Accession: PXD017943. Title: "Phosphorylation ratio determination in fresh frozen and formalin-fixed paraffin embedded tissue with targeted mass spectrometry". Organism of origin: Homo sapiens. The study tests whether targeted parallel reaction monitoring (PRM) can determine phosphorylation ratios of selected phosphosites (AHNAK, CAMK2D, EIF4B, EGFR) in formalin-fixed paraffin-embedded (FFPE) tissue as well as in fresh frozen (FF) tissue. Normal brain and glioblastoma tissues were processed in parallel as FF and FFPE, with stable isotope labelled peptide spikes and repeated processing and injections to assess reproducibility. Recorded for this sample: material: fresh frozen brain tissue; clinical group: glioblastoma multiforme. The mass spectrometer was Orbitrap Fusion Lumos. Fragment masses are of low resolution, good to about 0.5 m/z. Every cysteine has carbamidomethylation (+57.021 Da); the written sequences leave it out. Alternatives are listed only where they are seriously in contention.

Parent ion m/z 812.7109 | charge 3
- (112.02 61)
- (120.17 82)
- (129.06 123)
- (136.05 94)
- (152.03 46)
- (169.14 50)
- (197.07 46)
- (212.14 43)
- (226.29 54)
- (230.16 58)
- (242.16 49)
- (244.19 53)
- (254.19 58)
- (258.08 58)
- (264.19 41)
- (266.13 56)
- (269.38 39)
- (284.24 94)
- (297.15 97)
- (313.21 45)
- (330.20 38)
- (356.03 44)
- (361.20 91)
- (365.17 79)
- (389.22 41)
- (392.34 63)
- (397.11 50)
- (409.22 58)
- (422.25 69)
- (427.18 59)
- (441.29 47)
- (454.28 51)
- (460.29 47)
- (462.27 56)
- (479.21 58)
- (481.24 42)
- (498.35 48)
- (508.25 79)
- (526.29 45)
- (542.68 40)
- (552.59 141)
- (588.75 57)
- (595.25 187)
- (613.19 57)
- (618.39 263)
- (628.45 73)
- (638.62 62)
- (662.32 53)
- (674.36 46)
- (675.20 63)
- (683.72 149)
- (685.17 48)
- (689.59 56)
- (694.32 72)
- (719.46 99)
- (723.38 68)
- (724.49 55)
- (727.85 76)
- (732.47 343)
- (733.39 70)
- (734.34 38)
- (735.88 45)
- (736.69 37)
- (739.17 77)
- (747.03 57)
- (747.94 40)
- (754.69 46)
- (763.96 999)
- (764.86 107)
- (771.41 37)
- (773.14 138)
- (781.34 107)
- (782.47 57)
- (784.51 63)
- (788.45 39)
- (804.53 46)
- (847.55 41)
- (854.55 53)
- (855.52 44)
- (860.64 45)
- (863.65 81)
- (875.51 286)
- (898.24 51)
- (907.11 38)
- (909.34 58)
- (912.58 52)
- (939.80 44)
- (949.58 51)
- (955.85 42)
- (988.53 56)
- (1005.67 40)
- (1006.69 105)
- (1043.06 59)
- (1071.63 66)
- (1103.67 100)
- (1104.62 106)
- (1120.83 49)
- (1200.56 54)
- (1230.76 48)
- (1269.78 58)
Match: GGPGSAVSPYPTFNPSS[Phospho]DVAALHK [tentative]; GGPGSAVSPYPTFNPS[Phospho]SDVAALHK [tentative]
These differ only in where the modification sits.
Neutral mass: 2435.111 Da
Ions assigned (best match): immonium F = 120.17 | y1-H2O = 129.06 | immonium Y = 136.05 | b3 = 212.14 | y2 = 284.24 | y3 = 397.11 | b6-H2O = 409.22 | b6 = 427.18 | b7-H2O = 508.25 | b7 = 526.29 | b8-H2O = 595.25 | b8 = 613.19 | y12++ = 683.72 | y16-H3PO4++ or y15++ = 863.65 | y16++ = 912.58 | y10-H3PO4 = 1006.69 | b12 = 1071.63 | y10 = 1104.62